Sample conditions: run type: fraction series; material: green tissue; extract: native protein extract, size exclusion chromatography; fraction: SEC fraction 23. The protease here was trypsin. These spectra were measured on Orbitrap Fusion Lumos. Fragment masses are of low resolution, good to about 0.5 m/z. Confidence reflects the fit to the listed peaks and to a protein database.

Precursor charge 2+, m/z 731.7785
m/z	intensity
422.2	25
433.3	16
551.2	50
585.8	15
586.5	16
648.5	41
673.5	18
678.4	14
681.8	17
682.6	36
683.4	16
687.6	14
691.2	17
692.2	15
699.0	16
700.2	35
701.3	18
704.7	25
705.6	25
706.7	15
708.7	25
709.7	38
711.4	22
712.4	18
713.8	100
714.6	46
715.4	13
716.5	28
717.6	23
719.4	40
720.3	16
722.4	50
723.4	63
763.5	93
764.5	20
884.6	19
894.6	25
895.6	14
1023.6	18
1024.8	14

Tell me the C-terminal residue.
R = arginine.

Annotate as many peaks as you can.
y3 = 433.3, y5 = 648.5, y6 = 763.5, y7 = 894.6, y8 = 1023.6, b3-H2O = 422.2, precursor-H2O^2+ = 722.4, y6 13C = 764.5, y7 13C = 895.6, y8 13C = 1024.8

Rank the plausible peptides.
  EYM(ox)EMDSQEER (very strong)